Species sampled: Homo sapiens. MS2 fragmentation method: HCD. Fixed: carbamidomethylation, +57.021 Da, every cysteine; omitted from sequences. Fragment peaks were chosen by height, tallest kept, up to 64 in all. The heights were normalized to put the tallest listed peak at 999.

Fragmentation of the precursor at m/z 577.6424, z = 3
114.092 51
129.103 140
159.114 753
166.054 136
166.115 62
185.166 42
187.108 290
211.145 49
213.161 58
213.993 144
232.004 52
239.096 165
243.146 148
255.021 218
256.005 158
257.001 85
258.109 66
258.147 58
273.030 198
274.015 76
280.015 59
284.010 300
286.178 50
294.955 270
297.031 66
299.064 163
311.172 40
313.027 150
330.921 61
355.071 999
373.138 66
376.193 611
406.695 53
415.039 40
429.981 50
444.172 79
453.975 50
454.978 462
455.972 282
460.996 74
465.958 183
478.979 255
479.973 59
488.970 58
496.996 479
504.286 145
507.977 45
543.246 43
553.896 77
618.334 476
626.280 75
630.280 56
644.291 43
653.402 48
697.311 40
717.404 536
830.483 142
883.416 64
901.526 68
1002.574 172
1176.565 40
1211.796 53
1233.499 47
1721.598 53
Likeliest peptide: SVADEQVTAIVNKPLM(ox) (very high, 99%)
Formula: C74H127N19O26S
Calculated mass: 1729.8920 Da
Bond coverage: 11 of 15
Species: Homo sapiens
Residues whose order the peaks leave open: S1-V2, D4-Q6, P14-L15
Ion assignments: 159.114 (a2); 166.054 (y1); 187.108 (b2); 258.147 (b3); 286.178 (int. TAI); 373.138 (int. DEQ); 376.193 (y3); 504.286 (y4); 618.334 (y5); 630.280 (b6); 653.402 (y6-CH4SO); 717.404 (y6); 830.483 (y7); 883.416 (b9-H2O); 901.526 (y8); 1002.574 (y9)